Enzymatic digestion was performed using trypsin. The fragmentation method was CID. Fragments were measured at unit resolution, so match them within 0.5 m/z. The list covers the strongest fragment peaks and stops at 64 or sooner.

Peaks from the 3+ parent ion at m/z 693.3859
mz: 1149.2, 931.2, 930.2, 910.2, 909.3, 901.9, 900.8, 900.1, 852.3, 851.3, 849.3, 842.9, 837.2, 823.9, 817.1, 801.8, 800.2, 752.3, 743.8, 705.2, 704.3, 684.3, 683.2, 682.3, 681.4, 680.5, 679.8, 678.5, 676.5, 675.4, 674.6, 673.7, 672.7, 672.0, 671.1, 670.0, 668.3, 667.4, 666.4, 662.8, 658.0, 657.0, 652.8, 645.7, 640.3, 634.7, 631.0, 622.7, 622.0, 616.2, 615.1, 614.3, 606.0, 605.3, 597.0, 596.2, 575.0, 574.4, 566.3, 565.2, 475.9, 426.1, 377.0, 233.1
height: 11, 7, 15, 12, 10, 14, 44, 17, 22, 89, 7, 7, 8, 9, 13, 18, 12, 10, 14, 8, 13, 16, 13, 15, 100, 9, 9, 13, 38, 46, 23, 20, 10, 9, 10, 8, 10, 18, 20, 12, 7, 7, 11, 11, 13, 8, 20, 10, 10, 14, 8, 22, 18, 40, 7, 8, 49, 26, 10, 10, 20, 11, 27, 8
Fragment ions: a2 = 233.1, y3 = 377.0, y7^2+ = 426.1, y4 = 475.9, y5 = 575.0, b11-18^2+ = 605.3, b11^2+ = 614.3, y11^2+ = 631.0, b6-18 = 670.0, b6-17 = 671.1, y6 = 704.3, y6 iso1 = 705.2, b13^2+ = 752.3, b7-17 or y14-18^2+ = 800.2, b14^2+ = 801.8, b7 = 817.1, y7 or b15^2+ = 851.3, y16^2+ = 909.3, b8 = 930.2, b8 iso1 = 931.2
Peptide candidates:
- LFSLINELPTVFEVVTEK, confident
PTMs: none | Elemental formula: C98H156N20O29 | Precursor mass error: +0.6 ppm | Share of listed intensity explained: 36% | Cleavages seen: 8 of 17 | Stretches of unproven order: L1-F2, S3-E7, P9-V11, T16-K18